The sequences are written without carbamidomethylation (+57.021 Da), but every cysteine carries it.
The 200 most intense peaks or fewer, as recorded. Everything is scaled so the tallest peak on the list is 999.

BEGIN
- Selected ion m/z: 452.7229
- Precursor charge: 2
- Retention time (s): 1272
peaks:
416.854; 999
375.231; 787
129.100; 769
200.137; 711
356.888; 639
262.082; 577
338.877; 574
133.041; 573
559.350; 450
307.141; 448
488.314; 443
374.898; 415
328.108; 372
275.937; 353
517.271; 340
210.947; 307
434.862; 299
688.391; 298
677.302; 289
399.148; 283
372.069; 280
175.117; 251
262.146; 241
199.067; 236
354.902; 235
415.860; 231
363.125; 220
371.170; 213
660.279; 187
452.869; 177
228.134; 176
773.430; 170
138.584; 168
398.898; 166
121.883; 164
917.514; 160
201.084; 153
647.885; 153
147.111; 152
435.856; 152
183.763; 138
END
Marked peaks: y1 +K (147.111), y2 +C (307.141), y4 +PI (517.271), y5 +C (677.302), b2 +NL (228.134), y1-18 (129.100), y5-17 (660.279), a2 (200.137), immonium C(cam) (133.041)
Peptide call: NLCPICK
ID confidence: fairly high
Calculated monoisotopic mass: 903.4306 Da
Precursor mass error: +0.7 ppm
Backbone bonds with an ion: 4 of 6
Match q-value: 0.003
Precursor neutral mass: 903.431 Da

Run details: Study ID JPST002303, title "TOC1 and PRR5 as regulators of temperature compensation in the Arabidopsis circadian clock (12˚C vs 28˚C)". The sample was obtained from Arabidopsis thaliana. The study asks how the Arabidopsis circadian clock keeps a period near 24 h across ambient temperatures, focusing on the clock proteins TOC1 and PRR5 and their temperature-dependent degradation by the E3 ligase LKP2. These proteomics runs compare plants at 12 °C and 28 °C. Proteins were cut into peptides with trypsin. The mass spectrometer used was Orbitrap Exploris 480, with HCD as the fragmentation method.